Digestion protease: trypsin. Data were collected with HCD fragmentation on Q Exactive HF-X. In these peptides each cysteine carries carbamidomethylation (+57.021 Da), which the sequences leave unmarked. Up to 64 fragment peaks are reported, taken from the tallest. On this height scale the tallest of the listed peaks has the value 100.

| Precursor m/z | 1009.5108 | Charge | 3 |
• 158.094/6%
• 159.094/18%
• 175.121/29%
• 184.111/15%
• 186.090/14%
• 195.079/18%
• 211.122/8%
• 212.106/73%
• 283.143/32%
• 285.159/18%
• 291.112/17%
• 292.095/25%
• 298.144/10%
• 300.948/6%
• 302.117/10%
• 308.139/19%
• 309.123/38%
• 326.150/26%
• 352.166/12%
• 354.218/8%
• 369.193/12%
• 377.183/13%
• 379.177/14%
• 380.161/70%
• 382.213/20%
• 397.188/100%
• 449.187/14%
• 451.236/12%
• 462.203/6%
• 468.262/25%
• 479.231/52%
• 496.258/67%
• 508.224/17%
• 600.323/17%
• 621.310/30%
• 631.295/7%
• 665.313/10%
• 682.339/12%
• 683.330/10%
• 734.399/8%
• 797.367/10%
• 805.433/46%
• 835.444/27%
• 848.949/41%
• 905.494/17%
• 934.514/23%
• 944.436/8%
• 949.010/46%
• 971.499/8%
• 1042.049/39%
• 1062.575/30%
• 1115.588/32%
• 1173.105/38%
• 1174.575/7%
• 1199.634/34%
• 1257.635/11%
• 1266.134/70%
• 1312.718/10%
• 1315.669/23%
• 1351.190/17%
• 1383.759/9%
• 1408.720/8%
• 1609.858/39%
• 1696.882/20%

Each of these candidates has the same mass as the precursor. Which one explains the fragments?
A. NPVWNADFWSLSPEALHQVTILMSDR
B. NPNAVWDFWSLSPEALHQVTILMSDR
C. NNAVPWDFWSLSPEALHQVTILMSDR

B; NPNAVWDFWSLSPEALHQVTILMSDR.

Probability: 0.99
Marked peaks: 397.188 [b4]; 212.106 [b2]; 1266.134 [y21^2]; 380.161 [b4-NH3]; 496.258 [b5]; 479.231 [b5-NH3]; 805.433 [y14^2]; 949.010 [y17^2]; 848.949 [y15^2]; 1042.049 [y18^2]; 1609.858 [y14]; 309.123 [b3-NH3]; 1173.105 [y20^2]; 1199.634 [y10]; 1115.588 [y19^2]; 283.143 [int(PNA)]; 1062.575 [y9]; 621.310 [y5]; 175.121 [y1]; 835.444 [y7]; 326.150 [b3]; 468.262 [a5]; 1315.669 [y22^2]; 934.514 [y8]; 382.213 [int(PNAV)]; 1696.882 [y15]; 308.139 [b3-H2O]; 285.159 [int(NAV)]; 159.094 [imm(W)]; 195.079 [b2-NH3]; 1351.190 [y23^2]; 905.494 [y16^2]; 600.323 [y10^2]; 508.224 [y4]; 184.111 [a2]; 379.177 [b4-H2O]; 186.090 [int(NA)]; 449.187 [int(WDF)]; 377.183 [y3]; 369.193 [a4]; 451.236 [int(EALH)]; 682.339 [b6]; 1257.635 [y21-NH3^2]; 1312.718 [y11]; 665.313 [b6-NH3]; 298.144 [int(PEA)]; 797.367 [b7]; 302.117 [int(WD)]; 1383.759 [y12]; 971.499 [y25^3]; 944.436 [b8]; 734.399 [y6]; 158.094 [y1-NH3]